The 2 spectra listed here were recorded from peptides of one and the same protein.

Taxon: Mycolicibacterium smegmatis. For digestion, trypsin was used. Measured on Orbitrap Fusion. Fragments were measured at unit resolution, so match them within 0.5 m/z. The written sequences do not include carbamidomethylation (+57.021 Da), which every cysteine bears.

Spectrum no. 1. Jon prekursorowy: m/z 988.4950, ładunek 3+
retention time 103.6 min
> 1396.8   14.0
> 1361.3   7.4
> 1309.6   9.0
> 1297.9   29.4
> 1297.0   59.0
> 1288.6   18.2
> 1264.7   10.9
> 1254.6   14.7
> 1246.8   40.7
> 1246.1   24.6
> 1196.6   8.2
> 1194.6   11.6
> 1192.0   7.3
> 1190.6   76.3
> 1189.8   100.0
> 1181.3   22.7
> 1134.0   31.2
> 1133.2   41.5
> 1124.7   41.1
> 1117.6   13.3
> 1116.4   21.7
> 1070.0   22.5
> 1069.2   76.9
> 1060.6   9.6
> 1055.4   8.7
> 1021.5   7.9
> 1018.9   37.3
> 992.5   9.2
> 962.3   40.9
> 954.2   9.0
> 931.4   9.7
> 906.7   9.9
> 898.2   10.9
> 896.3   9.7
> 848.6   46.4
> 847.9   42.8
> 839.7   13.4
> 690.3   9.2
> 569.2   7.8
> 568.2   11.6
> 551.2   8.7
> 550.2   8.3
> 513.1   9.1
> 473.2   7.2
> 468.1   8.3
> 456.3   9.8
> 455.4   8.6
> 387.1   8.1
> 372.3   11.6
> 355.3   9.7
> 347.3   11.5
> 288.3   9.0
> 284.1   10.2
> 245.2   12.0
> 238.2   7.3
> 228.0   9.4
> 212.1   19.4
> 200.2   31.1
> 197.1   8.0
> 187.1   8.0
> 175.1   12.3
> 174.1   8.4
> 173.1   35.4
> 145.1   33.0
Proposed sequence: TAAQTIIQTILDTRQDNEEEGSLFNR, probability 99%
Ions assigned:
> 1396.8   14.0 (unknown)
> 1361.3   7.4 (unknown)
> 1309.6   9.0 (y11)
> 1297.9   29.4 (unknown)
> 1297.0   59.0 (y22(2+))
> 1288.6   18.2 (unknown)
> 1264.7   10.9 (b23(2+))
> 1254.6   14.7 (unknown)
> 1246.8   40.7 (unknown)
> 1246.1   24.6 (y21(2+))
> 1196.6   8.2 (unknown)
> 1194.6   11.6 (y10)
> 1192.0   7.3 (unknown)
> 1190.6   76.3 (unknown)
> 1189.8   100.0 (y20(2+))
> 1181.3   22.7 (unknown)
> 1134.0   31.2 (unknown)
> 1133.2   41.5 (y19(2+))
> 1124.7   41.1 (unknown)
> 1117.6   13.3 (unknown)
> 1116.4   21.7 (unknown)
> 1070.0   22.5 (unknown)
> 1069.2   76.9 (y18(2+))
> 1060.6   9.6 (unknown)
> 1055.4   8.7 (unknown)
> 1021.5   7.9 (unknown)
> 1018.9   37.3 (y17(2+))
> 992.5   9.2 (unknown)
> 962.3   40.9 (y16(2+))
> 954.2   9.0 (unknown)
> 931.4   9.7 (y24(3+))
> 906.7   9.9 (unknown)
> 898.2   10.9 (unknown)
> 896.3   9.7 (unknown)
> 848.6   46.4 (unknown)
> 847.9   42.8 (y14(2+))
> 839.7   13.4 (unknown)
> 690.3   9.2 (unknown)
> 569.2   7.8 (unknown)
> 568.2   11.6 (b6-H2O)
> 551.2   8.7 (unknown)
> 550.2   8.3 (unknown)
> 513.1   9.1 (unknown)
> 473.2   7.2 (b5)
> 468.1   8.3 (unknown)
> 456.3   9.8 (b5-NH3)
> 455.4   8.6 (unknown)
> 387.1   8.1 (unknown)
> 372.3   11.6 (b4)
> 355.3   9.7 (unknown)
> 347.3   11.5 (y6(2+))
> 288.3   9.0 (unknown)
> 284.1   10.2 (unknown)
> 245.2   12.0 (unknown)
> 238.2   7.3 (unknown)
> 228.0   9.4 (unknown)
> 212.1   19.4 (unknown)
> 200.2   31.1 (unknown)
> 197.1   8.0 (unknown)
> 187.1   8.0 (unknown)
> 175.1   12.3 (y1)
> 174.1   8.4 (unknown)
> 173.1   35.4 (b2)
> 145.1   33.0 (a2)

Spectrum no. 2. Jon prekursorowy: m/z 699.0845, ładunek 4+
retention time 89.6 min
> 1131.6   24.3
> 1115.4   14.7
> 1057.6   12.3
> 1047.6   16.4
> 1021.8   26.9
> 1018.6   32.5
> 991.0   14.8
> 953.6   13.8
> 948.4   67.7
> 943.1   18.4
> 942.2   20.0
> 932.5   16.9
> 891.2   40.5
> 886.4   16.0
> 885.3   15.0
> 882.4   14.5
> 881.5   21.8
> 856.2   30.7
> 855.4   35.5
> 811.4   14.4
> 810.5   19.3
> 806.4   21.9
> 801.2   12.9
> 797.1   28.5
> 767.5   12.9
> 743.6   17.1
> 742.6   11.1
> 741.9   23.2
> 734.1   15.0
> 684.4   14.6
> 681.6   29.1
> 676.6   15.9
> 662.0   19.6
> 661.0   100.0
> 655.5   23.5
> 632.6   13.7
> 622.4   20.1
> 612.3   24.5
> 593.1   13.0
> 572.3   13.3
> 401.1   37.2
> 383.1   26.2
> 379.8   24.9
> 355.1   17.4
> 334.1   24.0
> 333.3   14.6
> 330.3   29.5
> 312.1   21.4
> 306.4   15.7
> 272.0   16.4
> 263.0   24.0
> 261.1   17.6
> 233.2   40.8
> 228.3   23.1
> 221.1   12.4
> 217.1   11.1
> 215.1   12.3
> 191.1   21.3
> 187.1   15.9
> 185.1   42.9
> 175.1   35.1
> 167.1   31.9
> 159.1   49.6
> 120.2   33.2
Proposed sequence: EMSAFDAFNAVQDHVLHAAQAHIDR, probability 99%
Ions assigned:
> 1131.6   24.3 (y10)
> 1115.4   14.7 (unknown)
> 1057.6   12.3 (unknown)
> 1047.6   16.4 (unknown)
> 1021.8   26.9 (y18(2+))
> 1018.6   32.5 (y9)
> 991.0   14.8 (unknown)
> 953.6   13.8 (unknown)
> 948.4   67.7 (y17(2+))
> 943.1   18.4 (unknown)
> 942.2   20.0 (unknown)
> 932.5   16.9 (unknown)
> 891.2   40.5 (y16(2+))
> 886.4   16.0 (unknown)
> 885.3   15.0 (unknown)
> 882.4   14.5 (y8 isotope)
> 881.5   21.8 (y8)
> 856.2   30.7 (unknown)
> 855.4   35.5 (y15(2+))
> 811.4   14.4 (unknown)
> 810.5   19.3 (y7)
> 806.4   21.9 (y14(2+))
> 801.2   12.9 (unknown)
> 797.1   28.5 (unknown)
> 767.5   12.9 (unknown)
> 743.6   17.1 (y20(3+))
> 742.6   11.1 (unknown)
> 741.9   23.2 (y13(2+))
> 734.1   15.0 (unknown)
> 684.4   14.6 (y12(2+))
> 681.6   29.1 (y18(3+))
> 676.6   15.9 (unknown)
> 662.0   19.6 (unknown)
> 661.0   100.0 (unknown)
> 655.5   23.5 (unknown)
> 632.6   13.7 (y17(3+) or b17-H2O(3+))
> 622.4   20.1 (unknown)
> 612.3   24.5 (unknown)
> 593.1   13.0 (unknown)
> 572.3   13.3 (unknown)
> 401.1   37.2 (b4-H2O)
> 383.1   26.2 (unknown)
> 379.8   24.9 (unknown)
> 355.1   17.4 (unknown)
> 334.1   24.0 (unknown)
> 333.3   14.6 (unknown)
> 330.3   29.5 (unknown)
> 312.1   21.4 (unknown)
> 306.4   15.7 (y5(2+))
> 272.0   16.4 (unknown)
> 263.0   24.0 (unknown)
> 261.1   17.6 (b2)
> 233.2   40.8 (a2)
> 228.3   23.1 (unknown)
> 221.1   12.4 (unknown)
> 217.1   11.1 (unknown)
> 215.1   12.3 (unknown)
> 191.1   21.3 (unknown)
> 187.1   15.9 (unknown)
> 185.1   42.9 (unknown)
> 175.1   35.1 (y1)
> 167.1   31.9 (unknown)
> 159.1   49.6 (unknown)
> 120.2   33.2 (immonium F)

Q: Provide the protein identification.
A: acyl-CoA oxidase (MSMEG_4474, A0R0Q9).

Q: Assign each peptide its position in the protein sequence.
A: TAAQTIIQTILDTRQDNEEEGSLFNR (466-491), EMSAFDAFNAVQDHVLHAAQAHIDR (519-543).

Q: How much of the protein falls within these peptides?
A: Coverage by residue: 51 of 640 (8%).